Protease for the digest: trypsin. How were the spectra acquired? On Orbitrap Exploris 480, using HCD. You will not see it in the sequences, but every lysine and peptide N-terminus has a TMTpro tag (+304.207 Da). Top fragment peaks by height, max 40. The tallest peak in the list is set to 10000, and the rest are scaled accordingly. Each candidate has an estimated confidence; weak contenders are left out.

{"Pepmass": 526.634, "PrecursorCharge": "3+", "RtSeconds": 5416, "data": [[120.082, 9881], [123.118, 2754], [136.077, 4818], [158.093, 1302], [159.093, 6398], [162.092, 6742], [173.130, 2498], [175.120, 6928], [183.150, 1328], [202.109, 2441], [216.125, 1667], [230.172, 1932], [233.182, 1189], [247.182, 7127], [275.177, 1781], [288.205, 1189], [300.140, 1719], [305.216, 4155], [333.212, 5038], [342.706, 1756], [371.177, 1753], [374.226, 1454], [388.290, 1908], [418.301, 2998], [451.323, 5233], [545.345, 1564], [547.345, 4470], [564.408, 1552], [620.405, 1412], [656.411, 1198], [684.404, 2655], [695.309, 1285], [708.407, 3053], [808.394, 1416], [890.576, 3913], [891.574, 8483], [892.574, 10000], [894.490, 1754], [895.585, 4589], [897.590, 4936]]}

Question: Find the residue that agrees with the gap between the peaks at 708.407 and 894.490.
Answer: The residue matching the gap of 186.083 is tryptophan (W), residue mass 186.079.

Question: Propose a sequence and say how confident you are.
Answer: LEHWYVTGLR, probability 99%

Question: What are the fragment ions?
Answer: 175.120 -> y1, 159.093 -> imm. W, 136.077 -> imm. Y, 547.345 -> b2, 305.216 -> whole tag, 708.407 -> y6, 418.301 -> b1, 684.404 -> b3, 342.706 -> b3++, 894.490 -> y7, 545.345 -> y5, 158.093 -> y1-NH3, 656.411 -> a3, 288.205 -> y2

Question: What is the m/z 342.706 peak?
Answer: The ion observed at m/z 342.706 is b3++. It represents the first 3 residues (LEH), charge 2+.

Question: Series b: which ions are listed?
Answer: b1, b2 and b3.

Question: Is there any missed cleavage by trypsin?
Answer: It has none.